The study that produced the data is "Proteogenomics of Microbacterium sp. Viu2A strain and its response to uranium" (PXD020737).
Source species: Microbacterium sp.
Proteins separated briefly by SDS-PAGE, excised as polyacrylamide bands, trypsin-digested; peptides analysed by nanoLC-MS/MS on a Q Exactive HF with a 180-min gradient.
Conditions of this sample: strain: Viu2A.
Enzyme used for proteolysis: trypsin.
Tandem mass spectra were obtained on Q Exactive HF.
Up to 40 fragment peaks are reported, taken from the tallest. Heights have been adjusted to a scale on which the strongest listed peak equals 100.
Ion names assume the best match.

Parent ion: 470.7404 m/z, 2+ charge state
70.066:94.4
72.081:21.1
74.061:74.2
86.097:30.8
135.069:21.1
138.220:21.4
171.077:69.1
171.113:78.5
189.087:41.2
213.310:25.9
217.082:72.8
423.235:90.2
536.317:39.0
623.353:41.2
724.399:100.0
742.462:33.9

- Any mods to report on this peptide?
  No, nothing to report.

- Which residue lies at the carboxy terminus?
  Residue: arginine (R).

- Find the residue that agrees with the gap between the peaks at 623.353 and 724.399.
  For a gap of 101.046, the match is threonine (T), with residue mass 101.048.

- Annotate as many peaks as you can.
  74.061  a1
86.097  immonium L/I
189.087  a2
217.082  b2
423.235  y3
536.317  y4
623.353  y5
724.399  y6

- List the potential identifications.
  TDTSIFTR
Confidence in the match: 99%

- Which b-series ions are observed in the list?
  b2.